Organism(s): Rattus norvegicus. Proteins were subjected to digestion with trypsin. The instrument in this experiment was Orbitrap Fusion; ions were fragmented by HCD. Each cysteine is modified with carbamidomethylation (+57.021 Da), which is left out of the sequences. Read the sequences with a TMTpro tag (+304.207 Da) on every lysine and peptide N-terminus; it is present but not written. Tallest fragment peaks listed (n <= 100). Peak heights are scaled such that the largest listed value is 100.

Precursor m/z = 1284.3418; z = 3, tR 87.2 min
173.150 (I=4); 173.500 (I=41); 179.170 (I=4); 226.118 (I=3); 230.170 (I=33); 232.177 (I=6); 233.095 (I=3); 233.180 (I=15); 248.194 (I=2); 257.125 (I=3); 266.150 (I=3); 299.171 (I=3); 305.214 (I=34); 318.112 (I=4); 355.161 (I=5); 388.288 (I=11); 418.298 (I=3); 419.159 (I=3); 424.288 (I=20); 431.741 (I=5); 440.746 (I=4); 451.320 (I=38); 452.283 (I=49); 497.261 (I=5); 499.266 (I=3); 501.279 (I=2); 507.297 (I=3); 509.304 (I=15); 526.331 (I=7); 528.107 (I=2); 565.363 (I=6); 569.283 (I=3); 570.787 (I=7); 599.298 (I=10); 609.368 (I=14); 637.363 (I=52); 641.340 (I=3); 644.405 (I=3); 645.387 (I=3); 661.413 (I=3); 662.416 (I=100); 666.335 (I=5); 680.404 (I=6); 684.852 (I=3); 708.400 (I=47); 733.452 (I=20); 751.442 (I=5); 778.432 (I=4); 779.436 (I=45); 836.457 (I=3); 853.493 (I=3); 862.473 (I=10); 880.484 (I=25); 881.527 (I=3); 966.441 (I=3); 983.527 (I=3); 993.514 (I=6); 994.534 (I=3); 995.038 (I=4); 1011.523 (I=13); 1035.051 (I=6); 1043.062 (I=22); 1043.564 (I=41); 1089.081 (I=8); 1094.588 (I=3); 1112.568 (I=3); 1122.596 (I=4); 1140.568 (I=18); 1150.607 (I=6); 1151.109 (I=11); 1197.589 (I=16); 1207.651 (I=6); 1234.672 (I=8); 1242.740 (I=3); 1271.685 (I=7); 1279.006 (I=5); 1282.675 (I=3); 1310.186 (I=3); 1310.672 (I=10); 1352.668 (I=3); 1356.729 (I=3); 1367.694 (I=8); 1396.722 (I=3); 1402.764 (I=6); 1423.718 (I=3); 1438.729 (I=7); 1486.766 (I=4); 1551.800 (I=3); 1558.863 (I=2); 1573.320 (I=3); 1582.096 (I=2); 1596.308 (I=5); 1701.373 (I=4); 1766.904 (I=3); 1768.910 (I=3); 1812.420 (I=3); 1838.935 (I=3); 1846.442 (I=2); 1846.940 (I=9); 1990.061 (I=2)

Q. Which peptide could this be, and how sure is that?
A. FGQAATMEGIGAIGGTPPAFNRPAPGAEFAPNK (very high, 99%)

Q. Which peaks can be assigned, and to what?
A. 451.320 (y1), 565.363 (y2), 662.416 (y3), 733.452 (y4), 1234.672 (y9), 1402.764 (y11), 1558.863 (y12), 994.534 (y16(2+)), 1043.062 (y17(2+)), 1150.607 (y20(2+)), 452.283 (b1), 509.304 (b2), 637.363 (b3), 708.400 (b4), 779.436 (b5), 880.484 (b6), 1011.523 (b7), 1140.568 (b8), 1197.589 (b9), 1310.672 (b10), 1367.694 (b11), 1438.729 (b12), 1766.904 (b16), 644.405 (y3-18), 645.387 (y3-17), 862.473 (b6-18), 993.514 (b7-18), 1846.940 (b17-17), 424.288 (a1), 609.368 (a3), 680.404 (a4), 751.442 (a5), 983.527 (a7), 1112.568 (a8), 1282.675 (a10), 226.118 (internal APG), 233.095 (internal TM), 257.125 (internal GQA), 266.150 (internal PPA), 299.171 (internal GIGA), 318.112 (internal MEG), 355.161 (internal PGAE), 419.159 (internal TMEG), 305.214 (tag ion), 995.038 (y16(2+) isotope), 1043.564 (y17(2+) isotope), 1151.109 (y20(2+) isotope)

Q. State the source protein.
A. Non-POU domain-containing octamer-binding protein (Nono, Q5FVM4), residues 440 to 472 (not unique: other genes encoding it, 1).

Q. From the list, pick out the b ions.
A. b1, b2, b3, b4, b5, b6, b7, b8, b9, b10, b11, b12 and b16.